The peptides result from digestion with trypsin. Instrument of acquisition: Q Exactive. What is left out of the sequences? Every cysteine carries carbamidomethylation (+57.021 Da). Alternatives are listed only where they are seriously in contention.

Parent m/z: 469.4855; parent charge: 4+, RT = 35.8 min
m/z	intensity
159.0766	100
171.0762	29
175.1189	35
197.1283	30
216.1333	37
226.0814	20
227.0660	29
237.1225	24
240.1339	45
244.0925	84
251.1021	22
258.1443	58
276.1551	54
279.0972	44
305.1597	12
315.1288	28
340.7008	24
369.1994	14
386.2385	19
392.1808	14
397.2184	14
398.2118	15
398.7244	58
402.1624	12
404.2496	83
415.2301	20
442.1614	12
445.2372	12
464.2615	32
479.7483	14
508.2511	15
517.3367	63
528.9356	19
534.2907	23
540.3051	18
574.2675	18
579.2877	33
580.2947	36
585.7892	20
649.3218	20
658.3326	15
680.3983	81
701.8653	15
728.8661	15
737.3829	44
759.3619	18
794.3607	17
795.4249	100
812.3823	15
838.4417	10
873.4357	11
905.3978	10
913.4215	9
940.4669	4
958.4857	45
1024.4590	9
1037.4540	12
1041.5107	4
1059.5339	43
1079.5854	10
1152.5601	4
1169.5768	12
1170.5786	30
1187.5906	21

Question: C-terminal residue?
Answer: It is lysine (K).

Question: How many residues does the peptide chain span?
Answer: 16 residues in total.

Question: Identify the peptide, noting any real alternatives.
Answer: SADQASKQTYDYLKEK
Estimated probability: 99%
Competing matches: n/a

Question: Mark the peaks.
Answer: {"y6": 795.4249, "b2": 159.0766, "int DQ": 244.0925, "y3": 404.2496, "y5": 680.3983, "y4": 517.3367, "y2-H2O": 258.1443, "y2": 276.1551, "y7": 958.4857, "int YD": 279.0972, "y12++": 737.3829, "y8": 1059.5339, "int SK": 216.1333, "y9-NH3": 1170.5786, "int ADQ": 315.1288, "y5++": 340.7008, "int YLKE": 534.2907, "int YD-CO": 251.1021, "y9": 1187.5906, "int QASK": 415.2301, "y9-NH3++": 585.7892, "y3-H2O": 386.2385, "y12-NH3++": 728.8661, "y11++": 701.8653, "y6++": 398.2118, "y7++": 479.7483, "int DYL": 392.1808, "b4": 402.1624, "y9-H2O": 1169.5768, "int YDY": 442.1614, "int SKQT": 445.2372}

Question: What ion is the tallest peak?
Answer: The ion y6 accounts for m/z 795.4249: the last 6 residues (DYLKEK), charge 1+.